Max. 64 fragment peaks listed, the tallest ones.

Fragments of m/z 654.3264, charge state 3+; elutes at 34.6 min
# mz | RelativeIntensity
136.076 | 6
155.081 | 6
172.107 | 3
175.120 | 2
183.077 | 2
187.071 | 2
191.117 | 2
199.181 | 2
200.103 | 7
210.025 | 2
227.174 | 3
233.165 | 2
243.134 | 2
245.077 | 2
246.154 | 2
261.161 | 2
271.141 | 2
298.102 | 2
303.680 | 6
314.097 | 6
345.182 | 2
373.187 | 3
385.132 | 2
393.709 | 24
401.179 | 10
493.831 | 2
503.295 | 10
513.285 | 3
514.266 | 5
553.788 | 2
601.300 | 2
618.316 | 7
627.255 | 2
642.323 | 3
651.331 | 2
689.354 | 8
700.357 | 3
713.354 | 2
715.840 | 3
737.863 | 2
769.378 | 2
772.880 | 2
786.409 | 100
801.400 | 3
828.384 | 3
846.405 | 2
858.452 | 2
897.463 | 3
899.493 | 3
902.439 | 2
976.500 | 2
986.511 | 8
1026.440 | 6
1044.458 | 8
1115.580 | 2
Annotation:
y7 786.409
y7++ 393.709
y4 503.295
b4-NH3 401.179
y6 689.354
b10-H2O 1044.458
y9 986.511
y5 618.316
b2 200.103
b5-NH3 514.266
a2 172.107
b6-H2O 642.323
y13++ 715.840
b5-H2O 513.285
y8 899.493
b8-H2O 828.384
internal AD 187.071
b7-H2O 713.354
y5-NH3 601.300
y10 1115.580
b3 271.141
y7-NH3 769.378
b8 846.405
internal IE 243.134
y12++ 651.331
internal FI 261.161
y6++ 345.182
y1 175.120
b2-NH3 183.077
internal DE 245.077
y2 246.154
internal FI-CO 233.165
Suggested sequence: QAAFIEADESIPADEKAR
How sure: more likely than not
Other contenders: QAAFIEADDTIPADEKAR (less likely)

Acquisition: The sample derives from Burkholderia sp. H5.7(2011). Recorded for this sample: strain: SRS-46; genome: SAMN08567954; material: cells; treatment: uranyl nitrate; dose: 1000 µM uranium; time: 1 day; medium: 4 M medium with 0.04% yeast extract. The enzyme used for digestion was trypsin. Data were collected on Q Exactive.